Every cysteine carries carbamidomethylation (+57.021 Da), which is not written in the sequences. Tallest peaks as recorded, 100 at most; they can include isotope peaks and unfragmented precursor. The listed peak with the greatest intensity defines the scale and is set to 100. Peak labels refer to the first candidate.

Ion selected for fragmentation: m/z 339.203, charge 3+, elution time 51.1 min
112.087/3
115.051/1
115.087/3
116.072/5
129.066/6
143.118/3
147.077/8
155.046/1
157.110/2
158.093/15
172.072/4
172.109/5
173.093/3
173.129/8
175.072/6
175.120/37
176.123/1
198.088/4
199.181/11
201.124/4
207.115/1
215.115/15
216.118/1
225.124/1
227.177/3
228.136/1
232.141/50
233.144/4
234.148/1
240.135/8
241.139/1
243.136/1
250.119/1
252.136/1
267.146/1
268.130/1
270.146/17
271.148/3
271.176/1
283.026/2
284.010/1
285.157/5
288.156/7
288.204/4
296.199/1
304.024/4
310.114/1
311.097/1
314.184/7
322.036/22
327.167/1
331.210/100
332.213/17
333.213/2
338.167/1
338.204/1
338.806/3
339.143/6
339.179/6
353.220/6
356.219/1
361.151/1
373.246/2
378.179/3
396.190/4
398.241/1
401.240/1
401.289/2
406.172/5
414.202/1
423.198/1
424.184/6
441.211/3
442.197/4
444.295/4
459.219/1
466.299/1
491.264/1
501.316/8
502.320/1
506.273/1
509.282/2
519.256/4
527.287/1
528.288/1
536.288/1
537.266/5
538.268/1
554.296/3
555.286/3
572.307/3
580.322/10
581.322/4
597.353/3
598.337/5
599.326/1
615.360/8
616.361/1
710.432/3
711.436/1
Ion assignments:
mz,ion
112.087,immonium R-NH3
147.077,a2
157.110,y1-H2O
158.093,y1-NH3
172.072,NG internal
173.129,SL-CO internal
175.072,b2
175.120,y1
176.123,y1 M+1
199.181,LI-CO internal
201.124,SL internal
215.115,y2-NH3
216.118,y2-NH3 M+1
227.177,LI internal
228.136,IN internal
232.141,y2
233.144,y2 M+1
234.148,y2 M+2
270.146,b3-H2O
271.148,b3-H2O M+1
285.157,ING internal
288.156,b3
314.184,y3-NH3
331.210,y3
332.213,y3 M+1
333.213,y3 M+2
373.246,a4
398.241,LING internal
401.240,b4
444.295,y4
501.316,y5
502.320,y5 M+1
554.296,b6-H2O
572.307,b6
598.337,y6-NH3
615.360,y6
616.361,y6 M+1
Candidate sequences:
1. SSLINGLVGR	99%
Modifications: none
Chemical formula: C43H78N14O14
Calculated mass: 1014.5822 Da
Matched intensity: 67%
Cleavages seen: 8 of 9
Protein match: Guanine nucleotide-binding protein-like 1 (GNL1, P36915)

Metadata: Sample species: Homo sapiens. Enzymatic digestion was performed using trypsin. The technique used to fragment the peptides was HCD.